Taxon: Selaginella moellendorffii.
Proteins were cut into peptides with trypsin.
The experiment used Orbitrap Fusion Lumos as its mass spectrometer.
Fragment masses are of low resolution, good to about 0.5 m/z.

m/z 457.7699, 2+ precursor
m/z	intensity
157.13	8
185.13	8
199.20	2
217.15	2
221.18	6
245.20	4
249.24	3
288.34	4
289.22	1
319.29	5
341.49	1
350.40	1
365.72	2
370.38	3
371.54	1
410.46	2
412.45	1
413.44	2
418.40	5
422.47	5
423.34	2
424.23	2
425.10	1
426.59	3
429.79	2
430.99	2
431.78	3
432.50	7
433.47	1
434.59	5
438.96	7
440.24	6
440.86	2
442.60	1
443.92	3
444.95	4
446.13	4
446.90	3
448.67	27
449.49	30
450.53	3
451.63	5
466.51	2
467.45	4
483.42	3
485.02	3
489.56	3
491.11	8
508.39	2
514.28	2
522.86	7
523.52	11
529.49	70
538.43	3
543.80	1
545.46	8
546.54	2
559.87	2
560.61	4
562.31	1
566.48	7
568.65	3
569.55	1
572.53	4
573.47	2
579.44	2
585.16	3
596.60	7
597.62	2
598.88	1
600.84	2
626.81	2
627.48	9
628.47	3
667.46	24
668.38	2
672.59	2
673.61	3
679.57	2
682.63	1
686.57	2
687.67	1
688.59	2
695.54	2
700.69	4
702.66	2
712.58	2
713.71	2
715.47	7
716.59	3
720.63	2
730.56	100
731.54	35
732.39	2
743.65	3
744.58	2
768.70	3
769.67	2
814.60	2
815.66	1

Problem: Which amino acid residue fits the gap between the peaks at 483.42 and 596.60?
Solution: The gap comes to 113.18. The residue that fits is leucine or isoleucine (L/I), residue mass 113.08.

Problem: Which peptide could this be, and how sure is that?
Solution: AIGQILGDK (99%)

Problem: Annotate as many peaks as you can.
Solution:
730.56,y7
731.54,y7 13C
448.67,parent-H2O++
185.13,b2
545.46,y5
596.60,b6
432.50,y4
319.29,y3
245.20,y2-NH3
483.42,b5
673.61,y6
370.38,b4
768.70,b8
597.62,b6 13C
579.44,b6-NH3
712.58,y7-H2O
546.54,y5 13C
433.47,y4 13C

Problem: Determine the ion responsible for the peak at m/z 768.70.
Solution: The ion at m/z 768.70 is b8, corresponding to the first 8 residues (AIGQILGD), charge 1+.